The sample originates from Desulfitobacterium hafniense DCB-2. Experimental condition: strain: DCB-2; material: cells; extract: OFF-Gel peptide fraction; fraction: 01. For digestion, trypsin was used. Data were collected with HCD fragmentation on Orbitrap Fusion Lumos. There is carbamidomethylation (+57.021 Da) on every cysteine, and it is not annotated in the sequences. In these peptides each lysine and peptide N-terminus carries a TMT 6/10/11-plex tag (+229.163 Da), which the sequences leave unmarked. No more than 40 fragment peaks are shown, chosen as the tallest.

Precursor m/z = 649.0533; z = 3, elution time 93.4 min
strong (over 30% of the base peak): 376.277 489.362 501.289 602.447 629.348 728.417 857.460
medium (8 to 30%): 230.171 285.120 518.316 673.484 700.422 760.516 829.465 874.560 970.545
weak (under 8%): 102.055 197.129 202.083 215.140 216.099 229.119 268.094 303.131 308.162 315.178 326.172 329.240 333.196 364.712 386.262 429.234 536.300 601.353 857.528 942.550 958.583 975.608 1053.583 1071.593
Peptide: VGDQVEITNSALLK (0.99)
Elemental formula: C80[13C]8H151N19[15N]2O27
Monoisotopic mass: 1944.1297 Da
Precursor error: +4.3 ppm
Backbone bonds with an ion: 13 of 13
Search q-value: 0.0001
Protein match: Efflux transporter, RND family, MFP subunit (Dhaf_1550, B8FP75)
Taxon: Desulfitobacterium hafniense
Observed mass: 1944.138 Da
Order taken from the database: none
Peaks accounted for:
102.055 → imm(E)
197.129 → internal IT-H2O
202.083 → internal NS
215.140 → internal IT
216.099 → internal TN
229.119 → internal VE
230.171 → intact tag
285.120 → internal TNS-H2O
303.131 → internal TNS
329.240 → b1
376.277 → y1
386.262 → b2
489.362 → y2
501.289 → b3
601.353 → a4
602.447 → y3
629.348 → b4
673.484 → y4
700.422 → a5
728.417 → b5
760.516 → y5
829.465 → a6
857.460 → b6
857.528 → y6-NH3
874.560 → y6
942.550 → a7
958.583 → y7-NH3
970.545 → b7
975.608 → y7
1053.583 → b8-H2O
1071.593 → b8